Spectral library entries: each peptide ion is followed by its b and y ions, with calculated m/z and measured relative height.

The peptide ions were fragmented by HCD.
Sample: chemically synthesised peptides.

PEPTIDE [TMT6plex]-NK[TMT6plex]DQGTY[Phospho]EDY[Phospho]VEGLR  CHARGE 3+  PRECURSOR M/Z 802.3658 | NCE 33
175.119; 31 "y1"
288.203; 4 "y2"
344.213; 6 "b1"
345.224; 30 "y3"
351.239; 6 "b2^2+"
408.753; 100 "b3^2+"
472.782; 22 "b4^2+"
474.267; 7 "y4"
501.293; 12 "b5^2+"
551.816; 11 "b6^2+"
573.336; 4 "y5"
673.331; 6 "b7^2+"
701.471; 1 "b2"
737.853; 7 "b8^2+"
795.366; 30 "b9^2+"
816.365; 17 "y6"
816.498; 4 "b3"
916.881; 10 "b10^2+"
931.392; 5 "y7"
966.415; 5 "b11^2+"
1030.936; 6 "b12^2+"
1031.442; 7 "y14^2+"
1059.447; 5 "b13^2+"
1060.435; 4 "y8"
1115.989; 4 "b14^2+"
1303.464; 2 "y9"
1461.533; 3 "y11"

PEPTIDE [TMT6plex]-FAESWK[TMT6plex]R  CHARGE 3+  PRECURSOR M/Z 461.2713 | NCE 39
175.119; 98 "y1"
266.692; 5 "y2^2+"
359.732; 7 "y3^2+"
377.239; 42 "b1"
403.248; 88 "y4^2+"
448.276; 57 "b2"
467.769; 6 "y5^2+"
503.288; 30 "y6^2+"
532.377; 3 "y2"
577.318; 100 "b3"
604.347; 63 "b6^2+"
664.350; 45 "b4"
805.488; 3 "y4"
850.430; 9 "b5"
1005.568; 6 "y6"

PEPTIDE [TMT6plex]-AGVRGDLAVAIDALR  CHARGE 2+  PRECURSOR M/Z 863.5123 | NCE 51
175.119; 100 "y1"
288.203; 6 "y2"
301.207; 30 "b1"
358.229; 38 "b2"
359.240; 52 "y3"
449.769; 9 "b7^2+"
457.297; 24 "b3"
471.293; 14 "y9^2+"
474.267; 2 "y4"
485.288; 19 "b8^2+"
534.822; 9 "b9^2+"
570.340; 8 "b10^2+"
613.398; 4 "b4"
658.388; 2 "y6"
670.420; 4 "b5"
684.396; 4 "b12^2+"
785.447; 20 "b6"
898.531; 4 "b7"
941.578; 11 "y9"
969.568; 6 "b8"
1068.636; 3 "b9"
1139.673; 3 "b10"

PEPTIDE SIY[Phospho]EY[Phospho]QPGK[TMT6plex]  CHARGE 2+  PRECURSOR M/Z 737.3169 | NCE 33
201.123; 8 "b2"
376.276; 10 "y1"
433.297; 8 "y2"
444.153; 24 "b3"
530.350; 100 "y3"
573.196; 8 "b4"
637.259; 2 "y7^2+"
658.409; 13 "y4"
816.225; 4 "b5"
901.438; 9 "y5"
944.284; 2 "b6"
1030.481; 7 "y6"
1273.510; 3 "y7"

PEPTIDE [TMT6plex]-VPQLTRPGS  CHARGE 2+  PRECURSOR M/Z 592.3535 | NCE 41
260.124; 19 "y3"
329.239; 51 "b1"
416.225; 3 "y4"
426.291; 2 "b2"
428.238; 2 "y8^2+"
462.795; 7 "b6^2+"
517.273; 6 "y5"
539.832; 1 "b8^2+"
554.350; 21 "b3"
630.357; 8 "y6"
667.434; 10 "b4"
758.416; 7 "y7"
855.468; 100 "y8"

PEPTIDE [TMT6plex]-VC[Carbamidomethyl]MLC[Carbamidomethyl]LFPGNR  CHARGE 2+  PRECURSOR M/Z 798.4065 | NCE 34
175.119; 58 "y1"
289.162; 5 "y2"
329.239; 92 "b1"
346.183; 6 "y3"
443.236; 100 "y4"
489.269; 47 "b2"
590.305; 34 "y5"
620.310; 38 "b3"
703.389; 20 "y6"
733.394; 41 "b4"
863.419; 35 "y7"
893.424; 74 "b5"
976.503; 30 "y8"
1006.509; 79 "b6"
1107.544; 26 "y9"
1153.577; 91 "b7"
1267.574; 100 "y10"
1307.651; 5 "b9"
1421.694; 14 "b10"

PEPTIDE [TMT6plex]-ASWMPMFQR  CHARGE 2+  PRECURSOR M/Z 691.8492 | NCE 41
175.119; 42 "y1"
291.147; 1 "y4^2+"
301.207; 27 "b1"
303.178; 7 "y2"
388.239; 43 "b2"
450.246; 9 "y3"
574.319; 71 "b3"
581.286; 3 "y4"
678.339; 40 "y5"
705.359; 100 "b4"
802.412; 9 "b5"
809.380; 15 "y6"
933.452; 18 "b6"
995.459; 12 "y7"
1080.521; 3 "b7"
1082.491; 19 "y8"

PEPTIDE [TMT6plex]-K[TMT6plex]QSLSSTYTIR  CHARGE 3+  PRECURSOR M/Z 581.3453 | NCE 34
175.119; 100 "y1"
288.203; 9 "y2"
294.218; 25 "b1^2+"
358.247; 27 "b2^2+"
389.251; 5 "y3"
401.763; 50 "b3^2+"
458.305; 37 "b4^2+"
501.821; 27 "b5^2+"
545.337; 27 "b6^2+"
552.314; 7 "y4"
595.861; 90 "b7^2+"
653.362; 8 "y5"
677.393; 59 "b8^2+"
727.916; 73 "b9^2+"
740.394; 15 "y6"
784.458; 22 "b10^2+"
827.426; 30 "y7"
940.510; 9 "y8"
1027.542; 9 "y9"
1155.600; 9 "y10"

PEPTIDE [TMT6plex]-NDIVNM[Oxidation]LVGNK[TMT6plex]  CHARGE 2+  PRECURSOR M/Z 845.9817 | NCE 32
344.213; 17 "b1"
376.276; 33 "y1"
459.240; 100 "b2"
490.319; 12 "y2"
547.340; 75 "y3"
572.324; 50 "b3"
646.409; 33 "y4"
671.393; 38 "b4"
759.493; 17 "y5"
785.435; 29 "b5"
906.528; 4 "y6"
932.471; 12 "b6"
1020.571; 8 "y7"
1045.555; 8 "b7"
1119.639; 4 "y8"
1144.623; 8 "b8"
1232.723; 4 "y9"

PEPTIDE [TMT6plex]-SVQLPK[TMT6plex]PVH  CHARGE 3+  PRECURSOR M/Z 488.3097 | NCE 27
156.077; 41 "y1"
255.145; 2 "y2"
352.198; 32 "y3"
403.758; 16 "y5^2+"
416.271; 5 "b2"
460.300; 1 "y6^2+"
544.329; 18 "b3"
556.366; 100 "b6^2+"
604.892; 2 "b7^2+"
654.426; 48 "b8^2+"
657.413; 11 "b4"
709.456; 2 "y4"
806.509; 6 "y5"

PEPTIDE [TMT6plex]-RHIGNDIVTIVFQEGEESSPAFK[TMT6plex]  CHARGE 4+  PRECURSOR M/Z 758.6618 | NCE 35
346.221; 24 "y4^2+"
376.276; 29 "y1"
389.737; 3 "y5^2+"
461.756; 19 "b6^2+"
483.291; 4 "b11^3+"
518.298; 10 "b7^2+"
523.344; 37 "y2"
567.833; 19 "b8^2+"
594.381; 24 "y3"
618.014; 3 "b14^3+"
618.357; 46 "b9^2+"
674.899; 67 "b10^2+"
691.434; 100 "y4"
693.436; 6 "b4"
724.433; 86 "b11^2+"
778.466; 17 "y5"
797.967; 24 "b12^2+"
807.479; 3 "b5"
861.996; 19 "b13^2+"
865.498; 17 "y6"
922.506; 6 "b6"
926.518; 13 "b14^2+"
955.028; 6 "b15^2+"
994.541; 7 "y7"
1019.550; 7 "b16^2+"
1035.590; 1 "b7"
1084.071; 4 "b17^2+"
1134.658; 4 "b8"
1180.605; 4 "y9"
1235.706; 3 "b9"
1309.647; 3 "y10"
1348.790; 4 "b10"
1447.858; 3 "b11"
1594.927; 1 "b12"

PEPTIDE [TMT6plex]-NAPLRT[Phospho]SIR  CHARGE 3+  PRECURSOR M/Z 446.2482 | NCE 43
175.119; 54 "y1"
288.203; 5 "y2"
344.213; 45 "b1"
375.235; 20 "y3"
391.248; 8 "b5^2+"
415.250; 100 "b2"
512.303; 6 "b3"
625.387; 8 "b4"

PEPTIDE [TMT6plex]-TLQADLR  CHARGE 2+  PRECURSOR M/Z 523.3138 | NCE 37
175.119; 33 "y1"
288.203; 100 "y2"
331.218; 15 "b1"
403.230; 1 "y3"
444.302; 13 "b2"

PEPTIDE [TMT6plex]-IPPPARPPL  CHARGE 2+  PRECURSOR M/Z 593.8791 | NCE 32
229.155; 1 "y2"
325.703; 1 "y6^2+"
326.207; 10 "y3"
343.254; 85 "b1"
374.229; 9 "y7^2+"
422.756; 18 "y8^2+"
431.279; 13 "b6^2+"
440.307; 2 "b2"
650.398; 4 "y6"
747.451; 7 "y7"
844.504; 100 "y8"
861.551; 1 "b6"
958.604; 1 "b7"